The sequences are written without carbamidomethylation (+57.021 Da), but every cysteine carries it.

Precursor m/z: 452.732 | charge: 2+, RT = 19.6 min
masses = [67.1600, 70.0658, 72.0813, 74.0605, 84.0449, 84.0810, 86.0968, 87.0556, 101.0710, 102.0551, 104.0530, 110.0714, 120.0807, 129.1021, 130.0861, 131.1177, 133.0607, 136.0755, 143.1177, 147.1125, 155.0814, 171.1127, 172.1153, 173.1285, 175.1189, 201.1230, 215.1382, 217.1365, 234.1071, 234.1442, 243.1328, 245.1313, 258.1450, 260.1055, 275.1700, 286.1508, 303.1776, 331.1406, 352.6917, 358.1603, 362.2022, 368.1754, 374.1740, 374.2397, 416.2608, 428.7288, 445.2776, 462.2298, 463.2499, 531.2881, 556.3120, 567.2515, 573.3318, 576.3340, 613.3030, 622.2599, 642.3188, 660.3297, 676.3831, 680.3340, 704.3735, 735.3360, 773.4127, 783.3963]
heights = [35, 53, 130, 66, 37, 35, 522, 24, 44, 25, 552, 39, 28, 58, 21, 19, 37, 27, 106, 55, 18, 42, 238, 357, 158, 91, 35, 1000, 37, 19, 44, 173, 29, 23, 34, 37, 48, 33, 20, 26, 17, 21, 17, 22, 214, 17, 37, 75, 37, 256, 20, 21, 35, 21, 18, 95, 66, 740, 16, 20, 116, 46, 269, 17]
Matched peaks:
- immonium E-H2O, 84.0449
- immonium L/I, 86.0968
- immonium Q, 101.0710
- immonium E, 102.0551
- immonium M, 104.0530
- y1, 175.1189
- int(LE-CO), 215.1382
- a2, 217.1365
- int(LE), 243.1328
- b2, 245.1313
- y2-NH3, 286.1508
- y2, 303.1776
- int(LED), 358.1603
- b3, 374.1740
- y3, 416.2608
- y4, 531.2881
- y5-H2O, 642.3188
- y5, 660.3297
- y6, 773.4127
Ranked matches:
1. MLEDIQR: 0.99
PTMs: none; Molecular formula: C37H65N11O13S; Organism: Nezara viridula; Order not fixed by the main ion series: none
Probably co-isolated: SIMQAVQK, charge 2, m/z 452.75; its peaks: y1 147.1125, b2 201.1230, y2 275.1700, y3 374.2397, y4 445.2776, y5 573.3318, y6 704.3735

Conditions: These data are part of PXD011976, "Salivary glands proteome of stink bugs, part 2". Organism(s): Nezara viridula. Experimental condition: material: salivary glands; sex and stage: mature female; extract: soluble protein extract, trypsin digest. The peptides result from digestion with trypsin. MS instrument: Q Exactive Plus.